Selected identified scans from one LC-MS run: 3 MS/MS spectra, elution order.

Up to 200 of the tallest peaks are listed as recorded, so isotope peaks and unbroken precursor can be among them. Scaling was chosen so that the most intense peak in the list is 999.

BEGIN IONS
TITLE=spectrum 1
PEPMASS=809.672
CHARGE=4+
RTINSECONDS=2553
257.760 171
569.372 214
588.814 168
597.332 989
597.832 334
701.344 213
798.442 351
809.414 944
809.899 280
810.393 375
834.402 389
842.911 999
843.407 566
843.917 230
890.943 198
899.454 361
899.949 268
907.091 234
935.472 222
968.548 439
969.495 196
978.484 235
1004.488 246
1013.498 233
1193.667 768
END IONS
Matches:
1) QRQPPGVQQSHSAPGEIASSPQGLDNPALLR, probability 90%
Ions assigned:
842.911	b16²⁺
597.332	y11²⁺
1193.667	y11
843.407	b16²⁺ isotope
968.548	y9
834.402	b16-NH3²⁺
899.454	b17²⁺
798.442	y7
597.832	y11²⁺ isotope
899.949	b17²⁺ isotope
978.484	b19²⁺
1013.498	b20-NH3²⁺
569.372	y5
701.344	b13²⁺
890.943	b17-NH3²⁺
969.495	b19-H2O²⁺
588.814	y11-NH3²⁺

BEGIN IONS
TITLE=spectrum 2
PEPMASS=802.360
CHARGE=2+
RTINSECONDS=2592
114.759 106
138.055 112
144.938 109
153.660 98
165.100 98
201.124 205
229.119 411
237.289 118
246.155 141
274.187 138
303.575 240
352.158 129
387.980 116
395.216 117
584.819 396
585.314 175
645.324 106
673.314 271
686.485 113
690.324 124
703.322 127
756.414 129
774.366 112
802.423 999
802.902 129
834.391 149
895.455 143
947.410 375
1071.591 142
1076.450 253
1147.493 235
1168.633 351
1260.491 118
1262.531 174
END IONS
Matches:
1) IDLDAEDEDVQDAR, probability 90%
Ions assigned:
229.119	b2
947.410	y8
1076.450	y9
1147.493	y10
201.124	a2
1262.531	y11
246.155	y2

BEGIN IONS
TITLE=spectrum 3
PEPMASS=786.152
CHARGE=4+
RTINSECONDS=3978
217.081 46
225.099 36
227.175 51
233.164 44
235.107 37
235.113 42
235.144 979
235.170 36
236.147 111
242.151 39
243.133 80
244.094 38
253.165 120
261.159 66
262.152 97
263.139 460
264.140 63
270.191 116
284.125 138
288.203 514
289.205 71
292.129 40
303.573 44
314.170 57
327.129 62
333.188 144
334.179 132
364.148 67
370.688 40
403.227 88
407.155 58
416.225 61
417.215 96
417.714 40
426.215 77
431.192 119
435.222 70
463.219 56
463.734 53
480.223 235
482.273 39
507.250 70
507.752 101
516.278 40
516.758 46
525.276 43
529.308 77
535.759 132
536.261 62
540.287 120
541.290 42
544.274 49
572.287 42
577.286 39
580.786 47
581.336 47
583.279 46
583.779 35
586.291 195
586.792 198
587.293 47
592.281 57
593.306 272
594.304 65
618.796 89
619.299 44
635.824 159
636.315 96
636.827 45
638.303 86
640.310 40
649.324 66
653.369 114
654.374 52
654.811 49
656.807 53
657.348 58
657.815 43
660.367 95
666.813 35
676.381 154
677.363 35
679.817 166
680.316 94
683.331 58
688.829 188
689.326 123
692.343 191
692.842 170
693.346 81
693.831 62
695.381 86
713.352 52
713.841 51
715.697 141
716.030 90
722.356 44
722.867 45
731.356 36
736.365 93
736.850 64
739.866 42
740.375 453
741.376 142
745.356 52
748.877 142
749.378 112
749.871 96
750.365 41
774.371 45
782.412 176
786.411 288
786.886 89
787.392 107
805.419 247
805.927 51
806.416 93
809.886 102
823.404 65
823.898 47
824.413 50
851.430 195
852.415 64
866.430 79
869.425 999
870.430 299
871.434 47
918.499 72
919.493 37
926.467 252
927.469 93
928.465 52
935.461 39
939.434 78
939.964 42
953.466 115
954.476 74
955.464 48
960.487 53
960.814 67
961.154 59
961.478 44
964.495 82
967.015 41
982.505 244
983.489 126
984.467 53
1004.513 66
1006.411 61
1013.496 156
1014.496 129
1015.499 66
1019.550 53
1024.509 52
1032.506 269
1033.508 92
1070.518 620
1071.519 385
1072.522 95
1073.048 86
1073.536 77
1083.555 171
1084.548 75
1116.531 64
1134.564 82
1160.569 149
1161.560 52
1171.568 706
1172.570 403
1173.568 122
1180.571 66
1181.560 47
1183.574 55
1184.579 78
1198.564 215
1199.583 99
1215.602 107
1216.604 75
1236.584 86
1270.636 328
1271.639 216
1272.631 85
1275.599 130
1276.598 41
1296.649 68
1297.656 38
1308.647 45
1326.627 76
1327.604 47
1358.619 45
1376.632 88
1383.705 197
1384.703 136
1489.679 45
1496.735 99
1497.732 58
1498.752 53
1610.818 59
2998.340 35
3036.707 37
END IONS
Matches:
1) VYAELTVSHQSPGEFLLVTGSGSELHDLR, probability 99%
Ions assigned:
235.144	a2
1171.568	y11
1070.518	y10
288.203	y2
263.139	b2
1172.570	y11 isotope
1071.519	y10 isotope
1270.636	y12
926.467	y8
982.505	b9-H2O
1271.639	y12 isotope
1198.564	b11-NH3
586.792	y11²⁺ isotope
1383.705	y13
586.291	y11²⁺
851.430	y7-H2O
782.412	y6
635.824	y12²⁺
1013.496	y9
284.125	internal PGE
1384.703	y13 isotope
334.179	b3
535.759	y10²⁺
1014.496	y9 isotope
1173.568	y11 2nd isotope
540.287	y4
431.192	internal PGEF
270.191	y2-H2O
653.369	y5
236.147	a2 isotope
1215.602	b11
1072.522	y10 2nd isotope
927.469	y8 isotope
403.227	y3
1236.584	b24-NH3²⁺
243.133	internal EL
426.215	y7-H2O²⁺
1216.604	b11 isotope
289.205	y2 isotope
435.222	y7²⁺
507.250	y9²⁺
364.148	internal YAE
960.814	y27³⁺ isotope
261.159	internal FL
1015.499	y9 2nd isotope
1180.571	b23²⁺
823.404	b15²⁺
852.415	y7-NH3
264.140	b2 isotope
536.261	y10²⁺ isotope
961.154	y27³⁺ 2nd isotope
314.170	internal AEL
463.219	b4
1183.574	y22²⁺
960.487	y27³⁺
463.734	y8²⁺
654.374	y5 isotope
928.465	y8 2nd isotope
227.175	internal LL
544.274	internal PGEFL
955.464	y18-NH3²⁺
587.293	y11²⁺ 2nd isotope
823.898	b15²⁺ isotope
217.081	internal SE
233.164	internal FL-CO
541.290	y4 isotope
577.286	y11-H2O²⁺
235.107	internal YA
225.099	internal SH

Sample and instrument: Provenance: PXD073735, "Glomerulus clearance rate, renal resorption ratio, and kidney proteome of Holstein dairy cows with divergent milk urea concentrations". Biological source: Bos taurus. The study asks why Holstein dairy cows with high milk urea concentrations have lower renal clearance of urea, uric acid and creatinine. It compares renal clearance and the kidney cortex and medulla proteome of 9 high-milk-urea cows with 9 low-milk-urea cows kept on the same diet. Conditions of this sample: strain: German Holstein; material: kidney cortex and medulla; medium: total mixed ration, 15% crude protein. Protein cleavage by trypsin. Spectra from Q Exactive HF.